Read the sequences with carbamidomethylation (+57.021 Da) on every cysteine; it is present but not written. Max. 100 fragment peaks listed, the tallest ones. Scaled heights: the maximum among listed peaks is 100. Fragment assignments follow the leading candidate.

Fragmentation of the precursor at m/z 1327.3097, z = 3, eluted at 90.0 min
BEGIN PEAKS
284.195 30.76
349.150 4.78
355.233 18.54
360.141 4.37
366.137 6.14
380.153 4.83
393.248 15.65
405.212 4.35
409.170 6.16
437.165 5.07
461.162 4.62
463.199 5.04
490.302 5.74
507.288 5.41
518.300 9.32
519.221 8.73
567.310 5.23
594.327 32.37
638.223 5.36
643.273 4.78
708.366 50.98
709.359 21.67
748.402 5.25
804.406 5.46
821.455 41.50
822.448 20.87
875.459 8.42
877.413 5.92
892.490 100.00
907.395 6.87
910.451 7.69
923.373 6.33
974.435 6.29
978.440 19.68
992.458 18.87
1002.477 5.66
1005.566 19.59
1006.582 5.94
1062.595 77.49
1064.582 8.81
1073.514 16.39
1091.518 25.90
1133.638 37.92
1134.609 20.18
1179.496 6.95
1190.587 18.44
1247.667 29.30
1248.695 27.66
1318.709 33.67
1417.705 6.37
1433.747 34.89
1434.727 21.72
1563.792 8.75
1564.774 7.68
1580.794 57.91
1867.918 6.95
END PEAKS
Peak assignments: y3 +FVK 393.248, y4 +N 507.288, y5 +S 594.327, y6 +N 708.366, y7 +L 821.455, y8 +A 892.490, y9 +I 1005.566, y10 +G 1062.595, y11 +A 1133.638, y11^2 567.310, y12 +N 1247.667, y13 +A 1318.709, y14 +D 1433.747, y15 +F 1580.794, y18 +SSI 1867.918, b3 +GIL 284.195, b4 +A 355.233, b5 +Y 518.300, b7 +TE 748.402, b8 +E 877.413, b9 +D 992.458, b10 +V 1091.518, b11 +V 1190.587, y8-17 875.459, y15-17 1563.792, b9-18 974.435, b10-18 1073.514, a5 490.302, int SNF 349.150, int TEE 360.141, int SSDF 437.165
Matches:
- GILAYTEEDVVSSDFIGDSNSSIFDANAGIALNSNFVK (0.99)
Modified residues: none; Molecular formula: C175H267N43O63; Monoisotopic mass: 3978.9011 Da; Precursor error: +1.6 ppm; Intensity explained: 75%; Backbone bonds with an ion: 22 of 37; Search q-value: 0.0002; Protein match: Glyceraldehyde-3-phosphate dehydrogenase (DPMN_123012, A0A9D4GTI0); Residues: 272-309; Order not shown by the fragments: G1-L3, T6-E7, S12-N20, S21-I23, F36-K38

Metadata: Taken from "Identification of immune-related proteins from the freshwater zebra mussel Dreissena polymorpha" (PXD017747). Taxonomy: Dreissena polymorpha. Proteolysis: trypsin. The instrument used was Q Exactive HF.